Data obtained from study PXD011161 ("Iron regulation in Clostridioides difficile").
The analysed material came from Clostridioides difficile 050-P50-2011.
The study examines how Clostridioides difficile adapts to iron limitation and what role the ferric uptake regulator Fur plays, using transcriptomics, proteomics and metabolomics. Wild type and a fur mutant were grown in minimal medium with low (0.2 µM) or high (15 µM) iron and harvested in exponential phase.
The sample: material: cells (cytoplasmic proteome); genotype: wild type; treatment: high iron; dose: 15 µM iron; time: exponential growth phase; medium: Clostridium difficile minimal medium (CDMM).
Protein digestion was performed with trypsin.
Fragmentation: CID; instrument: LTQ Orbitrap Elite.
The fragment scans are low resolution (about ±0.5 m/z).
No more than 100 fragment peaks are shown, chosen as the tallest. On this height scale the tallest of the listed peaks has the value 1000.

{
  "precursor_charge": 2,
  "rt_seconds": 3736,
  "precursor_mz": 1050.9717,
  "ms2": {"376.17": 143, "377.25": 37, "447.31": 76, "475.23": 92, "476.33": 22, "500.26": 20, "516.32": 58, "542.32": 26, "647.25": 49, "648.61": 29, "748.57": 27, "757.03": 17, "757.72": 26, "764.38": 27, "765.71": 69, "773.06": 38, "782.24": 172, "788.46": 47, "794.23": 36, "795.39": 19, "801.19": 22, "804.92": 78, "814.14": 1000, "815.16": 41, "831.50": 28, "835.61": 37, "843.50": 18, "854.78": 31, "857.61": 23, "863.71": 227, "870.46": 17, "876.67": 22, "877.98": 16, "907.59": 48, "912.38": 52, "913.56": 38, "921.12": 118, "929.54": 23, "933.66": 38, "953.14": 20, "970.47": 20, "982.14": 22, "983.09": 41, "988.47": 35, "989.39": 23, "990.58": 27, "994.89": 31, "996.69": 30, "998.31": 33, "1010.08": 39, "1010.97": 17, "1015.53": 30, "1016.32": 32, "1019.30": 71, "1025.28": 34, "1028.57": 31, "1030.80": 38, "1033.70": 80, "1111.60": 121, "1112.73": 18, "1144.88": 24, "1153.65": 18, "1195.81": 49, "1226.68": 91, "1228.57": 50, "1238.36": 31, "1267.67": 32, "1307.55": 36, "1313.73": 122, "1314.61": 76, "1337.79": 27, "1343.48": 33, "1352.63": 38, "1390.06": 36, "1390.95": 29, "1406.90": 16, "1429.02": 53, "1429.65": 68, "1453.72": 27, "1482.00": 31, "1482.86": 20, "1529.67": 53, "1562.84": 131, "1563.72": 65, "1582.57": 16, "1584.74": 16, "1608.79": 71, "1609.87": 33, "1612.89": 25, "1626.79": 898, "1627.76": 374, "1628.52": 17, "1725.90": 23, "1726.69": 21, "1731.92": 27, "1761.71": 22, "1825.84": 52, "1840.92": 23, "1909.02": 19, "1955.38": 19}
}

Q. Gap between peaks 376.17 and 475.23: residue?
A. Here the gap is 99.06, a match for valine (V) with its residue mass of 99.07.

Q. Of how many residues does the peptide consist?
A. Residues: 18.

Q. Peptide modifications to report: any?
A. Yes, this peptide carries oxidation on M11 and oxidation on M13.

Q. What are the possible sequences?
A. FIDVPTDSDGM[Oxidation]IM[Oxidation]EELEK - 99%

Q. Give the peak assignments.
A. 376.17 is b3, 377.25 is b3 M+1, 447.31 is a4, 475.23 is b4, 476.33 is b4 M+1, 647.25 is y5, 788.46 is b7, 814.14 is y14++, 857.61 is b8-H2O, 863.71 is y15++, 907.59 is y7, 921.12 is y16++, 990.58 is b9, 1111.60 is y9, 1112.73 is y9 M+1, 1226.68 is y10, 1307.55 is b12, 1313.73 is y11, 1314.61 is y11 M+1, 1529.67 is y13, 1608.79 is y14-H2O, 1626.79 is y14, 1627.76 is y14 M+1, 1725.90 is y15, 1825.84 is b16, 1840.92 is y16